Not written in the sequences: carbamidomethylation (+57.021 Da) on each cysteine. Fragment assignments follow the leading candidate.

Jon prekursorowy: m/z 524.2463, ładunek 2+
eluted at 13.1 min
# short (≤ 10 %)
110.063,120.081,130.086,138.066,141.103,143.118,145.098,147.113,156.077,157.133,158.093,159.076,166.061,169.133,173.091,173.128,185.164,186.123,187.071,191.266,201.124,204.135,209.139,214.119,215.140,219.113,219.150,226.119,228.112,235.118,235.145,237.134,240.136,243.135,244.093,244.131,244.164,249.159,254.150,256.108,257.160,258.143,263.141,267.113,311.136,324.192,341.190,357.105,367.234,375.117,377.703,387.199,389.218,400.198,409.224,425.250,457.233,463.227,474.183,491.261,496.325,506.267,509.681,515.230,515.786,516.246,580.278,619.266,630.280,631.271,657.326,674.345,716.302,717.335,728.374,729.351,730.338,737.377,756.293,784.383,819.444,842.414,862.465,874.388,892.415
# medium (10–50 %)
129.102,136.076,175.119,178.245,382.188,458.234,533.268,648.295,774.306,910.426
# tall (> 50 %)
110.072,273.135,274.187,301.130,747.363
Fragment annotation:
175.119: y1
274.187: y2
389.218: y3
533.268: y5
648.295: y6
747.363: y7
910.426: y8
301.130: b2
400.198: b3
515.230: b4
774.306: b7
158.093: y1-NH3
257.160: y2-NH3
458.234: y4-H2O
516.246: y5-NH3
630.280: y6-H2O
631.271: y6-NH3
729.351: y7-H2O
730.338: y7-NH3
892.415: y8-H2O
382.188: b3-H2O
756.293: b7-H2O
273.135: a2
235.145: int. YV-CO
263.141: int. YV
375.117: int. DGSD
110.072: Imm-H
136.076: Imm-Y
Sequences that fit:
1. HYVDGSDVR, 0.99
Mods: none; Formula: C44H66N14O16; Calculated monoisotopic mass: 1046.4781 Da; Share of listed intensity explained: 73%; Bonds covered: 7 of 8; Protein: CRISPR-associated protein, Cas6 family (Moth_1733, Q2RHQ5); Location: 127-135; Organism: Moorella thermoacetica; Order taken from the database: G5-S6

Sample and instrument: Material from Moorella thermoacetica ATCC 39073 was analysed. Recorded for this sample: strain: ATCC 39073. enzyme=trypsin. Instrument = Orbitrap Fusion Lumos; fragmentation = HCD.